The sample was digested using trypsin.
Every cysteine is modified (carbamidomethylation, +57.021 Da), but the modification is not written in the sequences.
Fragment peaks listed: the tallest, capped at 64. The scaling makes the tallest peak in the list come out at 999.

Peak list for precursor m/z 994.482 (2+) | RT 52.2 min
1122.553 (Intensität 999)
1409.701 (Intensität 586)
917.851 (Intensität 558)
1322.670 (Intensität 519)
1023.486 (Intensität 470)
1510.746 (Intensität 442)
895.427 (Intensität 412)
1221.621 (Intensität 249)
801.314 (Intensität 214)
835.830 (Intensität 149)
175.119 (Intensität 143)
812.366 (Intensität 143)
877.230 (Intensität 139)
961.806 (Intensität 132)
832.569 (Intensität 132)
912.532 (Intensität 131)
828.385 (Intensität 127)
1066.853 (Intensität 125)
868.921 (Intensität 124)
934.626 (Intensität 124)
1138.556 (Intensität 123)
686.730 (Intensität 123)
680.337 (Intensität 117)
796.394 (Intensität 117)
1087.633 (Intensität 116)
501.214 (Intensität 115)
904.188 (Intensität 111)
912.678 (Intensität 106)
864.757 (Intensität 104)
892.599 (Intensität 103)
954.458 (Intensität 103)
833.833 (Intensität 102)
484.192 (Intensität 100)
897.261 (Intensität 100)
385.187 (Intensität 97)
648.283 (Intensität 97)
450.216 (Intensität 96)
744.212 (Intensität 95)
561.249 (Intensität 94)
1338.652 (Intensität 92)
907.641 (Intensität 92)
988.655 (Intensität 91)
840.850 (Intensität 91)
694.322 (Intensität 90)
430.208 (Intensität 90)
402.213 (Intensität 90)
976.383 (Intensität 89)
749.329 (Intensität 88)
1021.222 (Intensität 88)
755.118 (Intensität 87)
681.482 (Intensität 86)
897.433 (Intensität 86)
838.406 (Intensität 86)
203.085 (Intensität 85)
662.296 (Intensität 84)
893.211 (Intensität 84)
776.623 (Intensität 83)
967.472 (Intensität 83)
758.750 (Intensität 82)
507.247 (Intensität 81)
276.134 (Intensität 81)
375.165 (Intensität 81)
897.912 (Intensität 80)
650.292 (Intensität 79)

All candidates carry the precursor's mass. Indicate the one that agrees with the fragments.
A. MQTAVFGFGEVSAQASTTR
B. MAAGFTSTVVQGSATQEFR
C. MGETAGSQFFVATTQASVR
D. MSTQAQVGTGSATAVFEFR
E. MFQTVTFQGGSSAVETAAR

B. Matches among the b and y ions: 1 for A, 10 for B, 1 for C, 1 for D and 1 for E.

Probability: 99%
Assigned peaks: 175.119 -> y1, 680.337 -> y5, 838.406 -> y7, 895.427 -> y8, 1023.486 -> y9, 1122.553 -> y10, 1221.621 -> y11, 1322.670 -> y12, 1510.746 -> y14, 203.085 -> b2, 561.249 -> b6-H2O, 648.283 -> b7-H2O, 749.329 -> b8-H2O, 276.134 -> AGF internal